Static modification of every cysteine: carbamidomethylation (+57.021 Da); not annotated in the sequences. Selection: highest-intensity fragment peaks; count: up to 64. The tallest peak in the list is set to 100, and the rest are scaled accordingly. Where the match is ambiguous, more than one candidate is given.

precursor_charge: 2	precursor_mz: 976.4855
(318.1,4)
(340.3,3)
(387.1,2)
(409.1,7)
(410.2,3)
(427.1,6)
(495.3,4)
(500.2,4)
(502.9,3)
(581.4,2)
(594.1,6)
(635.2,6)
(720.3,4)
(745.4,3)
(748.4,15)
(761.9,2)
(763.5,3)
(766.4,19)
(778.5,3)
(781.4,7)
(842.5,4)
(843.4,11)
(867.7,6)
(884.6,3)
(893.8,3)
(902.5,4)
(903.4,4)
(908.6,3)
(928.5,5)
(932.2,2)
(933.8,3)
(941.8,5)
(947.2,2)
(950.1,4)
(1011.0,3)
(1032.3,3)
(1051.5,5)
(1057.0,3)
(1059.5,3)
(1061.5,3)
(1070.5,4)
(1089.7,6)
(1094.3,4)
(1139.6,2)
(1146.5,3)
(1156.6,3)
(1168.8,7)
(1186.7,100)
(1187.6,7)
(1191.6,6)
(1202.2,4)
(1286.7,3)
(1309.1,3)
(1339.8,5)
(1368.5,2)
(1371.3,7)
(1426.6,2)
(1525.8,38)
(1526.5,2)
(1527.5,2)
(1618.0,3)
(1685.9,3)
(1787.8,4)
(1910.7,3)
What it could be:
1. EHCPELPPVDNSIFVAK, probability 0.99
PTMs: only the fixed ones | Chemical formula: C87H134N22O27S | Theoretical neutral mass: 1950.9509 Da | Precursor mass error: +2.8 ppm | Bond coverage: 6 of 16 | Organism: Homo sapiens | Precursor neutral mass: 1950.956 Da | Order taken from the database: E1-H2, P4-L6, P8-V9, N11-K17
Marked peaks: y7 (778.5), y10 +PVD (1089.7), y11 +P (1186.7), y14 +PEL (1525.8), y14++ (763.5), y15 +C (1685.9), y15++ (843.4), b3 +EHC (427.1), b6 +PEL (766.4), b9 +PPV (1059.5), y11-H2O (1168.8), b3-H2O (409.1), b5-H2O (635.2), b6-H2O (748.4), b10-H2O (1156.6), b16-H2O (1787.8), a10 (1146.5), y11 isotope (1187.6)

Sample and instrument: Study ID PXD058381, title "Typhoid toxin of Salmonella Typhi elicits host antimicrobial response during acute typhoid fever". Organism: Homo sapiens. Protein cleavage by trypsin. The instrument in this experiment was LTQ Orbitrap Elite; ions were fragmented by CID. The fragment scans are low resolution (about ±0.5 m/z).